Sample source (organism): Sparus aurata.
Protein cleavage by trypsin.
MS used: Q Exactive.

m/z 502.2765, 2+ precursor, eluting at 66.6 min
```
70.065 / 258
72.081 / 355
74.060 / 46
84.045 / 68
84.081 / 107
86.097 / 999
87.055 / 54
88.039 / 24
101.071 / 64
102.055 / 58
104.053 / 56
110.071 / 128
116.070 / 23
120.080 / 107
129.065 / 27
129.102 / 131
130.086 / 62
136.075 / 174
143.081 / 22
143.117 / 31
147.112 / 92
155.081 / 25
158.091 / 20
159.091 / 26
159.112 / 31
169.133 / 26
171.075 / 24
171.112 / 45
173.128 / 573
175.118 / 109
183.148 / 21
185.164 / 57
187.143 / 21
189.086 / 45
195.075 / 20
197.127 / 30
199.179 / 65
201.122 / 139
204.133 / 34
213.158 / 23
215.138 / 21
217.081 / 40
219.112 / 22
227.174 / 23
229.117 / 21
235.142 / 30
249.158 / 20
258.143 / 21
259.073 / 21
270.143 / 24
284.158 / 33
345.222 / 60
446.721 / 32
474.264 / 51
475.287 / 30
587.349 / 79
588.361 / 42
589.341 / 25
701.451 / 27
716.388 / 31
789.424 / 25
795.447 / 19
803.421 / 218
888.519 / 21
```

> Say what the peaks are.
[(175.118, "y1"), (345.222, "y3"), (474.264, "y4"), (587.349, "y5"), (716.388, "y6"), (803.421, "y7"), (201.122, "b2"), (158.091, "y1-NH3"), (270.143, "b3-H2O"), (173.128, "a2"), (143.117, "internal GI-CO"), (171.112, "internal GI"), (189.086, "internal SE-CO"), (217.081, "internal SE"), (84.045, "immonium E-H2O"), (86.097, "immonium L/I"), (102.055, "immonium E")]

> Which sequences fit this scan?
SLSELEGIR, firm

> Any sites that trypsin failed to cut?
No, none.

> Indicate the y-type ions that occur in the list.
y1, y3, y4, y5, y6 and y7.

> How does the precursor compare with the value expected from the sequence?
Against the calculated m/z of 502.2746, the error is +3.9 ppm.